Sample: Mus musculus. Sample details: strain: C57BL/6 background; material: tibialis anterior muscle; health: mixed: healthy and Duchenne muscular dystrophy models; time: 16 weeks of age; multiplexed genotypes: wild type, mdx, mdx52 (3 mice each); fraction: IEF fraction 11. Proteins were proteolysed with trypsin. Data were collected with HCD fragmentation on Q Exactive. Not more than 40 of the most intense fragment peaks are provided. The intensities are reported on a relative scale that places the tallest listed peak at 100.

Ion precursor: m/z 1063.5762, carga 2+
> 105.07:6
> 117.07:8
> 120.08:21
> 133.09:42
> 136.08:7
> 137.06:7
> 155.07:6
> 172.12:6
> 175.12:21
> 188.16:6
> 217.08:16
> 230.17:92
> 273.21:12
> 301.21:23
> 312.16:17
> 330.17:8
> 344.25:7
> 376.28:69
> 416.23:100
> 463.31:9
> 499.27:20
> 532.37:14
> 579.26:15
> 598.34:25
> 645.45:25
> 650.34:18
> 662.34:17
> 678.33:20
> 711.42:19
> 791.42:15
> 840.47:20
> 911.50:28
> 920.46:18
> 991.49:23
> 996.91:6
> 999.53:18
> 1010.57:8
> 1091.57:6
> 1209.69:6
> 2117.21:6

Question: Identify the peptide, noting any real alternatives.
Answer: [TMT6plex]-ADM[Dioxidation]VIEAVFEDLGVK[TMT6plex]
Confidence in the match: 0.90

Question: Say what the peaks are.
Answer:
120.08: Imm-F
230.17: intact tag
273.21: a1+
301.21: b1+
376.28: y1+
416.23: b2+
532.37: y3+
579.26: b3+
645.45: y4+
650.34: a4+
678.33: b4+
791.42: b5+
920.46: b6+
991.49: b7+

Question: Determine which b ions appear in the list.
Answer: b1, b2, b3, b4, b5, b6 and b7.

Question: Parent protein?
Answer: Trifunctional enzyme subunit alpha, mitochondrial (Hadha, Q8BMS1), residues 441 to 455.

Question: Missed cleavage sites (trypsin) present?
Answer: It has none.

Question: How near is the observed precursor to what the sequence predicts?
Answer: Taking 1063.5764 as the calculated m/z, the error equals -0.2 ppm.